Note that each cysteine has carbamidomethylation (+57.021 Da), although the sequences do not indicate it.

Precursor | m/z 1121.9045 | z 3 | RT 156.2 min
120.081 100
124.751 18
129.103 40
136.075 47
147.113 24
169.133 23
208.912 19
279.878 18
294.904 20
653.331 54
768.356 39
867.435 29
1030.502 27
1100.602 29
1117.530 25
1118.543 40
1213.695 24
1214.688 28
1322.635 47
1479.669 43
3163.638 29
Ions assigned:
147.113 y1
653.331 y7
768.356 y8
867.435 y9
1030.502 y10
1117.530 y11
1479.669 y15
1100.602 b10
1213.695 b11
129.103 y1-H2O
120.081 F immonium
136.075 Y immonium
1214.688 b11 13C
Best candidate: KTTWLQAASLLFVDNPVGTGFSYVN[+0.9840]GSGAYAK (90%)
Modified residues: deamidation on N25 | Intensity explained: 70% | Bonds covered: 9 of 31 | Precursor neutral mass: 3362.692 Da | Residues the ladder does not order: K1-L10, F12-V17, G18-F21, G26-A31

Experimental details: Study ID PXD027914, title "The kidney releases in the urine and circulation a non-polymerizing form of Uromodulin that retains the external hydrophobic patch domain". The sample analysed here came from Homo sapiens. Sample conditions: material: urine; method: Orbitrap Exploris 480, FAIMS 3 compensation voltages, 180 min gradient. Proteolysis was carried out with trypsin. Fragmentation by HCD.